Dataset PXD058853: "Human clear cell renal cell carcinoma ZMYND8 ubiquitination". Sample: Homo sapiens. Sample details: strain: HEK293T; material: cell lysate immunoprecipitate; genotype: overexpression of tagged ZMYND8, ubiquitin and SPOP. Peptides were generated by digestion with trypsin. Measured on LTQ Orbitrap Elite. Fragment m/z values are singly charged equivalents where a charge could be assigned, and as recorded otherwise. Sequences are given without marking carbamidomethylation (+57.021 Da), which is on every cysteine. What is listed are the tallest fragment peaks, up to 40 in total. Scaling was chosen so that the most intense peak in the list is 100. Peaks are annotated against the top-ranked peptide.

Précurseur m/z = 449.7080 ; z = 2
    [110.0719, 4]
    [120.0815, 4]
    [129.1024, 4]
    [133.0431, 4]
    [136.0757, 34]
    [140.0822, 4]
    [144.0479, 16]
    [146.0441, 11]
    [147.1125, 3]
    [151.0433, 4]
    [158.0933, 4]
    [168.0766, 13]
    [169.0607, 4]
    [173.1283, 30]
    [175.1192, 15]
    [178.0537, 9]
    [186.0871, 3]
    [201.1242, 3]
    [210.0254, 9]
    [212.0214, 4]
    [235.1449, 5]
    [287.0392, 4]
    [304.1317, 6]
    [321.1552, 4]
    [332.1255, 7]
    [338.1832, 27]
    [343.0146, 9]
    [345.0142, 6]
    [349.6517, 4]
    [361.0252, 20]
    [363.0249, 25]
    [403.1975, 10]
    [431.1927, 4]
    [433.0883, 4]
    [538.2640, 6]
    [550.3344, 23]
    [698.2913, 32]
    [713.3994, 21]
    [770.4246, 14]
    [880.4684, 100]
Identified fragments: 698.2913 is y5 | 173.1283 is a2 | 175.1192 is y1 | 538.2640 is y4 | 158.0933 is y1-17 | 120.0815 is immonium F | 133.0431 is immonium C(cam) | 349.6517 is y5(2+) | 201.1242 is b2
Candidates, best first:
1. SLCDTFR | 80%
2. something else | 20%
Precursor neutral mass: 897.401 Da